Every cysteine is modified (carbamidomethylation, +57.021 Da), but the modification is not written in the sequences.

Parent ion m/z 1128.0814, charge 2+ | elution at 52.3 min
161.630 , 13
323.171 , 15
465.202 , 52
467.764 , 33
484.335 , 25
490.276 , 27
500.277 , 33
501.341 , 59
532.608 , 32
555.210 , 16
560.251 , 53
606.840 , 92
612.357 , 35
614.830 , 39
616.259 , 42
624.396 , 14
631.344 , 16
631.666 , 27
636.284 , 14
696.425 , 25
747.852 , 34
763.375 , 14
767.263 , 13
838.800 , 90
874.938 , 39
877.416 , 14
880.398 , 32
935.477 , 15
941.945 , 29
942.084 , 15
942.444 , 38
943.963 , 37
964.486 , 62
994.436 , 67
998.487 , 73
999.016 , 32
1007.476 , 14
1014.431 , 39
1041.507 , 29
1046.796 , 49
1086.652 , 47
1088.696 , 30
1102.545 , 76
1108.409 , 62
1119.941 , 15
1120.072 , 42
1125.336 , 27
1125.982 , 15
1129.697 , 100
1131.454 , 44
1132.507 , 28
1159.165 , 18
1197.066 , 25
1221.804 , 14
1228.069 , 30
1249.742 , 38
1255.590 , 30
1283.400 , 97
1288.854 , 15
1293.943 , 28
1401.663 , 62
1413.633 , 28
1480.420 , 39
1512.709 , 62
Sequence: KLEEDFDEYIMVIEQIIK
Confidence: 0.99
Could also be: -
Mods: none; Calculated monoisotopic mass: 2254.1443 Da; Mass error: +1.8 ppm; Matched intensity: 19%
Fragment assignments: b4 500.277, y4 501.341, b12-18^2+ 747.852, b15^2+ 941.945, b15^2+ isotope 942.444, b16^2+ 998.487, y16^2+ 1007.476, y9 1086.652, y10 1249.742, b11 1413.633, b12 1512.709

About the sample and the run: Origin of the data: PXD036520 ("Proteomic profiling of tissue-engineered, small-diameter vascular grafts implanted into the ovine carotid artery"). Origin (species): Ovis aries. Proteomic profiling of biodegradable small-diameter tissue-engineered vascular grafts explanted from the sheep carotid artery after long-term implantation, to find molecular signatures of graft remodelling or failure. Grafts are compared with intact contralateral carotid arteries from the same animals. Digestion was done with trypsin. Measured on timsTOF Pro.